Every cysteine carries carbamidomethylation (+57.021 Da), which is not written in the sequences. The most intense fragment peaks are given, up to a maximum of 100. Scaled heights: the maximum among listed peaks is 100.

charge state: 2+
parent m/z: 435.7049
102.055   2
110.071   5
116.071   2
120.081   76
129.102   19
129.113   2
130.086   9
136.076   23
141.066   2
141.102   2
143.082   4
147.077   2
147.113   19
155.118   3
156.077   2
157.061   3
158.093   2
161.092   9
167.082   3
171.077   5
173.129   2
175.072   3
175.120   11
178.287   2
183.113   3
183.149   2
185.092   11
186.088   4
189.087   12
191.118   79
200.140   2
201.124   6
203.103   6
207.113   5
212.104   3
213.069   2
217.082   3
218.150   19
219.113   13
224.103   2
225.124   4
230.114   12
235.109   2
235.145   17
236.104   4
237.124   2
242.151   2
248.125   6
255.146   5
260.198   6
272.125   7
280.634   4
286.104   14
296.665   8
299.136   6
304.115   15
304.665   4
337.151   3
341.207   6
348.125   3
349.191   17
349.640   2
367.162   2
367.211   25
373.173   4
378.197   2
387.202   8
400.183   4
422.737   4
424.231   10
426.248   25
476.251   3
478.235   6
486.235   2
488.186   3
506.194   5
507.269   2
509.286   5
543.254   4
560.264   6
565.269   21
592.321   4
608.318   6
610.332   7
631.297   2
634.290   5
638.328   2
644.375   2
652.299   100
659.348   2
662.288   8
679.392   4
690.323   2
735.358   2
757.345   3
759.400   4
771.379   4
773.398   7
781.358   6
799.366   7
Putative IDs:
- AFSSEMAK (prob. 99%)
Modifications: none
Matched intensity: 56%
Species: Homo sapiens
Observed mass: 869.395 Da
Peak annotations:
  652.299 y6
  191.118 a2
  120.081 Imm-F
  565.269 y5
  147.113 y1
  129.102 y1-H2O
  218.150 y2
  349.191 y3
  304.115 SSE internal
  286.104 SSE-H2O internal
  219.113 b2
  189.087 SE-CO internal
  130.086 y1-NH3
  799.366 y7
  201.124 y2-NH3
  478.235 y4
  781.358 y7-H2O
  207.113 FS-CO internal
  634.290 y6-H2O
  400.183 y7^2+
  217.082 SE internal
  157.061 SS-H2O internal
  175.072 SS internal
  348.125 SEM internal
  200.140 y2-H2O
  102.055 Imm-E
  147.077 SS-CO internal
  235.109 FS internal

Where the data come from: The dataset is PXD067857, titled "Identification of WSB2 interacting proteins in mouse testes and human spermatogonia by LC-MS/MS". Species listed for the study: Homo sapiens and Mus musculus. The sample: material: spermatogonia cell line lysate; treatment: anti-WSB2 pull-down. The protease here was trypsin. Note that the instrument was Orbitrap Fusion Lumos. These are deconvoluted peaks, so an ion of higher charge, the precursor included, can appear at its 1+ m/z.